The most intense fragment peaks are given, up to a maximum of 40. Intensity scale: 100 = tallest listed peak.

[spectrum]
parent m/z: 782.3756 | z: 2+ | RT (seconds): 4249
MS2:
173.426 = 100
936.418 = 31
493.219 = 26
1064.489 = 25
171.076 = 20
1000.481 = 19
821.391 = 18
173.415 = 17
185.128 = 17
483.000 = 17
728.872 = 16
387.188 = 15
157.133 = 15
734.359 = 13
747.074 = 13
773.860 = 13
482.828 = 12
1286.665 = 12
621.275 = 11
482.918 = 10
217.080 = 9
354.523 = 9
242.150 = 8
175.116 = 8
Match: IASDLQDSLQGNM(+15.99)R
ID confidence: very high
Other candidates: none
Mods: oxidation on M13 | Molecular formula: C62H106N20O25S | Monoisotopic mass: 1562.7359 Da | Precursor mass error: +0.5 ppm | Bond coverage: 9 of 13 | Precursor neutral mass: 1562.737 Da | Residues whose order the peaks leave open: I1-A2, S3-D4, G11-M13
Peaks accounted for: 175.116: y1 +R; 493.219: y4 +GNM(+15.99); 621.275: y5 +Q; 734.359: y6 +L; 821.391: y7 +S; 936.418: y8 +D; 1064.489: y9 +Q; 185.128: b2 +IA; 387.188: b4 +SD; 1000.481: y9-CH4SO; 157.133: a2; 773.860: p-NH3²⁺; 242.150: internal LQ

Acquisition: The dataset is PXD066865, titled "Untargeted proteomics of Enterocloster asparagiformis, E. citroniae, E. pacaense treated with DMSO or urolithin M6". Sample details: material: cell lysate; treatment: vehicle (DMSO); time: 4 h. The protein sample was treated with trypsin for digestion. The instrument used was Orbitrap Fusion.